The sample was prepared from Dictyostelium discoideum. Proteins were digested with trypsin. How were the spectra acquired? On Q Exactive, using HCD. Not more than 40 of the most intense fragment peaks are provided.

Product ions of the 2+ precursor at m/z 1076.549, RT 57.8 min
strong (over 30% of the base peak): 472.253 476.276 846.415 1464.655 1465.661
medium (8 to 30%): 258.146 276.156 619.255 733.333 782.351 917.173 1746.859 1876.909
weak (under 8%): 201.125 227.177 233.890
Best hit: VRTDPNYPAGFMDVISIEK [probable]
Modified residues: none | Molecular formula: C96H150N24O30S | Bonds covered: 5 of 18 | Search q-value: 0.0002 | Protein: Small ribosomal subunit protein eS4 (rps4, P51405) | Residues: 76-94 | Species: Dictyostelium discoideum | Precursor neutral mass: 2151.083 Da
Ion assignments: 201.125 int(IS), 258.146 y2-H2O, 276.156 y2, 472.253 b4, 476.276 y4, 619.255 int(PAGFMD), 846.415 b7, 1464.655 b13, 1465.661 b13 iso1, 1876.909 b17